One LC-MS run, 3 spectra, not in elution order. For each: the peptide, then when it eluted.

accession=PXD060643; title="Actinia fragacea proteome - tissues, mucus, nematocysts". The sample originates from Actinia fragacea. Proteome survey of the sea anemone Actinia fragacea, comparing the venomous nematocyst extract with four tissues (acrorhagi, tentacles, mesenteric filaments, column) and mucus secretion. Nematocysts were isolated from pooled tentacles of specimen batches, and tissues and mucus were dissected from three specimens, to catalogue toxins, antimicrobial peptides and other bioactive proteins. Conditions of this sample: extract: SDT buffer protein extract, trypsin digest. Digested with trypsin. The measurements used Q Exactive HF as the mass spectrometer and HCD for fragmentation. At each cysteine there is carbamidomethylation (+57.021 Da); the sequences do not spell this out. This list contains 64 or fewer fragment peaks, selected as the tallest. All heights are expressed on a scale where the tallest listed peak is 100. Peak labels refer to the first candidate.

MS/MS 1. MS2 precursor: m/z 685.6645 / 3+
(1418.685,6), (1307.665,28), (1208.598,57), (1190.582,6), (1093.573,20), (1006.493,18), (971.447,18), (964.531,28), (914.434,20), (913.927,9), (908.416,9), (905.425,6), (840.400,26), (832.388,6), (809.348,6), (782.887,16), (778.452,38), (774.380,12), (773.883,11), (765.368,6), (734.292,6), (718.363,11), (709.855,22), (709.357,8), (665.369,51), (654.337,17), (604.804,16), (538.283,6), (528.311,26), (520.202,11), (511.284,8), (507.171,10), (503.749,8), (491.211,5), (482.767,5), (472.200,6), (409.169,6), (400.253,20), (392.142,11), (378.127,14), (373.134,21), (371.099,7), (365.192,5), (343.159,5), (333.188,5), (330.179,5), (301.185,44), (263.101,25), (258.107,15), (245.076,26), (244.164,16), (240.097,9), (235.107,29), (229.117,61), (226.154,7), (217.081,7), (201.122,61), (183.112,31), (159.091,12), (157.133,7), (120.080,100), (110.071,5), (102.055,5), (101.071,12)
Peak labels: y2+ at 244.16, y3+ at 301.19, y4+ at 400.25, y5+ at 528.31, y6+ at 665.37, y6++ at 333.19, y7+ at 778.45, y8+ at 964.53, y8++ at 482.77, y9+ at 1093.57, y10+ at 1208.60, y10++ at 604.80, y11+ at 1307.67, y11++ at 654.34, y12++ at 718.36, y13++ at 782.89, y14++ at 840.40, y15++ at 913.93, y16++ at 971.45, b2+ at 229.12, b4+ at 491.21, y2-H2O+ at 226.15, y5-NH3+ at 511.28, y9-H2O++ at 538.28, y10-H2O+ at 1190.58, y12-NH3+ at 1418.69, y12-H2O++ at 709.36, y12-NH3++ at 709.86, y13-H2O++ at 773.88, y13-NH3++ at 774.38, y15-NH3++ at 905.43, a2+ at 201.12, internal DE-CO at 217.08, internal DF-CO at 235.11, internal EQ-H2O at 240.10, internal DE at 245.08, internal EQ at 258.11, internal DF at 263.10, internal QVD at 343.16, internal HQV at 365.19, internal DEQ at 373.13, internal DFD at 378.13, internal FDE at 392.14, internal DEQV at 472.20, internal DFDE at 507.17, internal FDEQ at 520.20, imm Q at 101.07, imm E at 102.06, imm H at 110.07, imm F at 120.08, imm W at 159.09
Sequences that fit:
1) LDFDEQVDEWLHQVGPK, probability 99%
tR = 74.3 min

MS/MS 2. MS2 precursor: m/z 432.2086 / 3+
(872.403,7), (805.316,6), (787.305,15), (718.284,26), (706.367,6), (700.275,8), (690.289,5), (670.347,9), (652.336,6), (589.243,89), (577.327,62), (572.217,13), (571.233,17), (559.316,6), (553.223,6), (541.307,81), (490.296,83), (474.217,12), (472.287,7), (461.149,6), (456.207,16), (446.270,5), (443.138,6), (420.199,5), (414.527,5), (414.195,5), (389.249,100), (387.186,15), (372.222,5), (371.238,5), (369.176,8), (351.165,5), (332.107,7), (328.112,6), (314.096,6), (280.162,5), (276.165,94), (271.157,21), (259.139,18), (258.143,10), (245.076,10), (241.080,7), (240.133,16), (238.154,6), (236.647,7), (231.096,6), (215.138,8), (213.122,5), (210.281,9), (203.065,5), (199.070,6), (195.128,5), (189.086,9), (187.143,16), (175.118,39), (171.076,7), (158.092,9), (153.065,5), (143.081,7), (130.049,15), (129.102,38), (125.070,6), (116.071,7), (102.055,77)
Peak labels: y1+ at 175.12, y2+ at 276.17, y3+ at 389.25, y3++ at 195.13, y4+ at 490.30, y5+ at 577.33, y6+ at 706.37, b2+ at 258.14, b3+ at 387.19, b4+ at 474.22, b5+ at 589.24, b6+ at 718.28, b7+ at 805.32, y1-NH3+ at 158.09, y2-NH3+ at 259.14, y3-H2O+ at 371.24, y3-NH3+ at 372.22, y4-H2O+ at 472.29, y4-H2O++ at 236.65, y5-H2O+ at 559.32, y5-H2O++ at 280.16, b2-H2O+ at 240.13, b3-H2O+ at 369.18, b4-H2O+ at 456.21, b5-H2O+ at 571.23, b5-NH3+ at 572.22, b6-H2O+ at 700.28, b7-H2O+ at 787.31, a6+ at 690.29, internal ST-H2O at 171.08, internal TL-CO at 187.14, internal ST at 189.09, internal SD at 203.07, internal TL at 215.14, internal DE at 245.08, internal ESD-H2O at 314.10, internal ESD at 332.11, internal EESD at 461.15, imm E at 102.06
Sequences that fit:
1) KEESDESTLTR, probability 99%
tR = 9.0 min

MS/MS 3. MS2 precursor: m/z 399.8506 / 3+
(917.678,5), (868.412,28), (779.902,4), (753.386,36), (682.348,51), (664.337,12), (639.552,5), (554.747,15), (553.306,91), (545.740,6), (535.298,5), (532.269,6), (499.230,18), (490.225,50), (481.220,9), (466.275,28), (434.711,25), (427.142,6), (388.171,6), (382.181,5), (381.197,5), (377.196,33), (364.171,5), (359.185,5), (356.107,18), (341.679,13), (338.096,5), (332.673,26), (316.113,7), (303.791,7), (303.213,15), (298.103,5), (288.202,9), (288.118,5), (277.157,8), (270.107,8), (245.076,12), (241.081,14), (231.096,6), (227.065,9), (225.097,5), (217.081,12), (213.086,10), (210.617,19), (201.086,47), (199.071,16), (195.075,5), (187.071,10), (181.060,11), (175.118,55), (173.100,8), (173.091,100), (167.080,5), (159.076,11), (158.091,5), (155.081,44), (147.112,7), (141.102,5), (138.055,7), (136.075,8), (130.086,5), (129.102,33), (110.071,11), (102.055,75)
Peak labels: y1+ at 175.12, y2+ at 303.21, y3+ at 466.28, y4+ at 553.31, y4++ at 277.16, y5+ at 682.35, y5++ at 341.68, y6+ at 753.39, y6++ at 377.20, y7+ at 868.41, y7++ at 434.71, y8++ at 499.23, b2+ at 201.09, y1-NH3+ at 158.09, y4-H2O+ at 535.30, y5-H2O+ at 664.34, y5-H2O++ at 332.67, y8-H2O++ at 490.23, y9-H2O++ at 554.75, b4-H2O+ at 427.14, a2+ at 173.09, internal DA-CO at 159.08, internal DA at 187.07, internal ES-H2O at 199.07, internal ES at 217.08, internal ED-H2O at 227.07, internal ED at 245.08, internal AES-H2O at 270.11, internal AES at 288.12, internal EDA-H2O at 298.10, internal EDA at 316.11, imm E at 102.06, imm Y at 136.08
Sequences that fit:
1) AEEDAESYKR, probability 99%
tR = 8.5 min